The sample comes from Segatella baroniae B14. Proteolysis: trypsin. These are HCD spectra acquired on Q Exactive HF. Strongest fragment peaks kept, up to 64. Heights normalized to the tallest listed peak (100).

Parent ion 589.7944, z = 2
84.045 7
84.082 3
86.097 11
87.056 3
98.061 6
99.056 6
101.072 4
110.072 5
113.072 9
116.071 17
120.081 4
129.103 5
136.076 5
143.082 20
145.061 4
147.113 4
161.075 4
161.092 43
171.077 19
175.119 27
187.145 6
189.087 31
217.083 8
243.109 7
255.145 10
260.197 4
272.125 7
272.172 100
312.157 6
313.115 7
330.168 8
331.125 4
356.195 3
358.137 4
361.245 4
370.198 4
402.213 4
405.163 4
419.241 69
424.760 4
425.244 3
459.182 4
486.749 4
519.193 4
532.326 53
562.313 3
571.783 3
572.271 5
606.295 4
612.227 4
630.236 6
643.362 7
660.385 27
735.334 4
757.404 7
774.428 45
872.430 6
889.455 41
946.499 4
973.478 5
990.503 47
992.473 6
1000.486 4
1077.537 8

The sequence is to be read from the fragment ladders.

A neutral mass of 1177.574 Da follows from the precursor at m/z 589.7944 with charge 2+.

y series, reading in from the C-terminus, initial value water plus a proton (19.018):
y1 175.119: +156.101 = R
y2 272.172: +97.053 = P
y3 419.241: +147.069 = F
y4 532.326: +113.085 = L/I
y5 660.385: +128.059 = Q
y6 774.428: +114.043 = N
y7 889.455: +115.027 = D
y8 990.503: +101.048 = T
y9 1077.537: +87.034 = S
Interval from the last y ion to the full peptide (MH+): 101.04 = T

We read the b series from the N-terminus, starting from a proton (1.007):
b2 189.087: +188.080 = possibly G + M, or S + T
b4 405.163: +216.076 = possibly D + T, or E + S

It matches TSTDNQLFPR, which is 1177.573 Da by calculation. These steps cannot tell L from I.

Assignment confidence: 0.99
Peak labels: 84.045 [Imm-Q-NH3] | 86.097 [Imm-L/I] | 87.056 [Imm-N] | 101.072 [Imm-Q] | 120.081 [Imm-F] | 161.092 [a2] | 171.077 [b2-H2O] | 175.119 [y1] | 189.087 [b2] | 217.083 [int. TD] | 243.109 [int. NQ] | 255.145 [y2-NH3] | 272.125 [b3-H2O] | 272.172 [y2] | 313.115 [int. TDN-H2O] | 331.125 [int. TDN] | 356.195 [int. NQL] | 358.137 [int. DNQ] | 402.213 [y3-NH3] | 405.163 [b4] | 419.241 [y3] | 459.182 [int. TDNQ] | 486.749 [y8-H2O++] | 532.326 [y4] | 630.236 [b6-NH3] | 643.362 [y5-NH3] | 660.385 [y5] | 757.404 [y6-NH3] | 774.428 [y6] | 872.430 [y7-NH3] | 889.455 [y7] | 973.478 [y8-NH3] | 990.503 [y8] | 1077.537 [y9]